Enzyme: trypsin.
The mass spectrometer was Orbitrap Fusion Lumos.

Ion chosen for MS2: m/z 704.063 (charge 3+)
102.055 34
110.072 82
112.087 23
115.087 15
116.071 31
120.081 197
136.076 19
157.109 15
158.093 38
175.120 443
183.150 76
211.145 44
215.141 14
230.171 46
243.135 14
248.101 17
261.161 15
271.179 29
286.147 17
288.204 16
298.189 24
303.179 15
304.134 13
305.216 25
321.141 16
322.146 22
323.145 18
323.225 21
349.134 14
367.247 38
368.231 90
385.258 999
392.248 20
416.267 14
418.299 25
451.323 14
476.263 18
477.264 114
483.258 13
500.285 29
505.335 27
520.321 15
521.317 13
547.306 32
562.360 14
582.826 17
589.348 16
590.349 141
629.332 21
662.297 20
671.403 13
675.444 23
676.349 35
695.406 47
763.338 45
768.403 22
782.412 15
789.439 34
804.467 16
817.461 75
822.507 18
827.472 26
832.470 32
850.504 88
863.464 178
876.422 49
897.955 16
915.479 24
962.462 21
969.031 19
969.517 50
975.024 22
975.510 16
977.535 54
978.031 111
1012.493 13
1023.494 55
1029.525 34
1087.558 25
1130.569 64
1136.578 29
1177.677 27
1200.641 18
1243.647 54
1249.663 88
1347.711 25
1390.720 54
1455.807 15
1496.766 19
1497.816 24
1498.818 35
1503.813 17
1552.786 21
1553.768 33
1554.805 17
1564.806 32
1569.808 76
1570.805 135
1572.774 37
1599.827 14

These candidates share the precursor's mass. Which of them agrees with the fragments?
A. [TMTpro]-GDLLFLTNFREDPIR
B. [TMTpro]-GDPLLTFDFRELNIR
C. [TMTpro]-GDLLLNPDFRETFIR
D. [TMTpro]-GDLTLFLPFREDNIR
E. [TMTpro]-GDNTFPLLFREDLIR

A.

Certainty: 99%
Labelled peaks: 102.055 = Imm-E, 112.087 = Imm-R-NH3, 120.081 = Imm-F, 157.109 = y_1-H2O, 158.093 = y_1-NH3, 175.120 = y_1, 183.150 = PI-CO internal, 211.145 = PI internal, 215.141 = LT internal, 261.161 = LF internal, 271.179 = y_2-NH3, 288.204 = y_2, 305.216 = intact tag, 367.247 = y_3-H2O, 368.231 = y_3-NH3, 385.258 = y_3, 477.264 = b_2, 483.258 = y_4-NH3, 500.285 = y_4, 562.360 = a_3, 590.349 = b_3, 629.332 = y_5, 768.403 = y_6-NH3, 817.461 = y_13++, 822.507 = a_5, 850.504 = b_5, 863.464 = b_12++, 915.479 = y_7-NH3, 1029.525 = y_8-NH3, 1130.569 = y_9-NH3, 1243.647 = y_10-NH3, 1390.720 = y_11-NH3, 1503.813 = y_12-NH3
Likely co-fragmented peptide: [TMTpro]-IYNHPPHPTMSVDEVLEMLQR/4 at m/z 703.37, with 303.179 = y_2, 416.267 = y_3, 547.306 = y_4, 676.349 = y_5, 695.406 = b_3, 832.470 = b_4